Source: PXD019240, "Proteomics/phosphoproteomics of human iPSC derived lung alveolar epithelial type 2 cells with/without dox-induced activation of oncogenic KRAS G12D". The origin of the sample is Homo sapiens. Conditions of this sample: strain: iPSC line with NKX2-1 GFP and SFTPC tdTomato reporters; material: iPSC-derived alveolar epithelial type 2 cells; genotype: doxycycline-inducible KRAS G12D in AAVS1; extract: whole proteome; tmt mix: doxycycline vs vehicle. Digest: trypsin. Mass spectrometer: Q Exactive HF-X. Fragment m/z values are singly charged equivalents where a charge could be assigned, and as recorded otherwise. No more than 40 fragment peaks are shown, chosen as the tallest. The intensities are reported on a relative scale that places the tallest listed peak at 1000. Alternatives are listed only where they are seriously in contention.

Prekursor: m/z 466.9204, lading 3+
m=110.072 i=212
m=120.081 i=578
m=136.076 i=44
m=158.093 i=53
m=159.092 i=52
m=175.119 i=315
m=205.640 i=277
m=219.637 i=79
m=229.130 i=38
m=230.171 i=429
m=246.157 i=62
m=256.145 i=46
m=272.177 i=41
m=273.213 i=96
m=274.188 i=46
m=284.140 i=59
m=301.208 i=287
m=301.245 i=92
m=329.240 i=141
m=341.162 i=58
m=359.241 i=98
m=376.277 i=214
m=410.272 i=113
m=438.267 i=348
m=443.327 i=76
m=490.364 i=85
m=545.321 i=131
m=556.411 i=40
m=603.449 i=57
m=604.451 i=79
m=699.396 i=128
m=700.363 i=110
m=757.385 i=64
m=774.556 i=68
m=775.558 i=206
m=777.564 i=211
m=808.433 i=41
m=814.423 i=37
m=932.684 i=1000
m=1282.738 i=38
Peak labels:
175.119 y1
246.157 y2
359.241 y3
545.321 y4
699.396 y6
814.423 y7
301.208 b1
438.267 b2
219.637 b2++
700.363 b4
757.385 b5
158.093 y1-NH3
229.130 y2-NH3
273.213 a1
410.272 a2
256.145 int(PW-CO)
284.140 int(PW)
341.162 int(GPW)
110.072 imm. H
120.081 imm. F
159.092 imm. W
230.171 whole tag
Interpretation: (tmt)-AHFDGPWIAR
Assignment confidence: confident
Modifications: a TMT 6/10/11-plex tag on the N-terminus
Formula: C63[13C]4H96N17[15N]O15
Precursor error: -1.0 ppm
Explained intensity: 55%
Bonds covered: 9 of 9
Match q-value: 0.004
Specificity: one end was not made by the enzyme
Stretches of unproven order: none